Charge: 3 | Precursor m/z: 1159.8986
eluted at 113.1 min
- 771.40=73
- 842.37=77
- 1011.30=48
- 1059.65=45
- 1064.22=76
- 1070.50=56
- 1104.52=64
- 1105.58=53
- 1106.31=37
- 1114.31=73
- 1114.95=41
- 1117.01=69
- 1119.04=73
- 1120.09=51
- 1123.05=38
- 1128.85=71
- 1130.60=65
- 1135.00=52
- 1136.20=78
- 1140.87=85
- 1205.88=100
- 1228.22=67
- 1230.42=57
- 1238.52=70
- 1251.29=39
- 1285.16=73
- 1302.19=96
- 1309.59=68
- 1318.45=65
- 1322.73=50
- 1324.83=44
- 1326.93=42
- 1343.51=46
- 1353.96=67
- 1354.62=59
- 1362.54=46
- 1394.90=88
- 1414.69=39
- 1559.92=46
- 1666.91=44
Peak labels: 771.40 is y7, 842.37 is y8, 1123.05 is y21(2+), 1230.42 is y23(2+), 1064.22 is b19(2+), 1114.95 is b20(2+), 1354.62 is b25(2+)
Rank 1: MFIIDKVDGDVCSLNEFSITGSTYAPEGEVLK, probability 0.90
Modifications: none; Theoretical neutral mass: 3476.6731 Da; Mass error: +0.2 ppm; Share of listed intensity explained: 17%; Cleavages seen: 6 of 31; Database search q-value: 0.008; Order taken from the database: M1-G9, D10-V11, C12-I19, G21-Y24, P26-K32

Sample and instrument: Proteolytic enzyme: trypsin. Fragmentation was done with CID. Fragment m/z values are accurate only to about 0.5.